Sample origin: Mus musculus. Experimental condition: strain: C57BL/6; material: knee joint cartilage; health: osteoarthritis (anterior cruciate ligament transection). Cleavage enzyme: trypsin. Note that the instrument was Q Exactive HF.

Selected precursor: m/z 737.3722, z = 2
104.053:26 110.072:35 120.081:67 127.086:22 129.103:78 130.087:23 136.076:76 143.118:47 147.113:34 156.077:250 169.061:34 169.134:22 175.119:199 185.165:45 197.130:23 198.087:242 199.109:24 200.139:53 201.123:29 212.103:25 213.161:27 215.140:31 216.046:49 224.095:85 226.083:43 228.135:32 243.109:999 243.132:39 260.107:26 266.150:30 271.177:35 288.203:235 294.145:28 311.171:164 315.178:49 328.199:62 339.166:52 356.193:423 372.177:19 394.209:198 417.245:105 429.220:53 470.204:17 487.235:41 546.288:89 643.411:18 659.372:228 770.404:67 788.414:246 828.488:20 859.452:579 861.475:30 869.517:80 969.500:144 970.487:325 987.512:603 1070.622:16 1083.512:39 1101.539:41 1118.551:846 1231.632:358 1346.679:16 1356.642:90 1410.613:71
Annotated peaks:
y1 +R: 175.12
y2 +L: 288.20
y3 +E: 417.25
y4 +E: 546.29
y5 +I: 659.37
y6 +E: 788.41
y7 +A: 859.45
y8 +Q: 987.51
y9 +M: 1118.55
y10 +L: 1231.63
b2 +[Carbamidomethyl]-AN: 243.11
b3 +L: 356.19
b4 +M: 487.24
y2-NH3: 271.18
y6-H2O: 770.40
y8-H2O: 969.50
y8-NH3: 970.49
b2-NH3: 226.08
b3-NH3: 339.17
b4-NH3: 470.20
a3: 328.20
internal NL-CO: 200.14
internal EI-CO: 215.14
internal NL: 228.14
internal EI: 243.13
internal MQ: 260.11
internal EIE: 372.18
M immonium: 104.05
Putative peptide: [Carbamidomethyl]-ANLMQAEIEELR (prob. 60%); else something else (prob. 40%)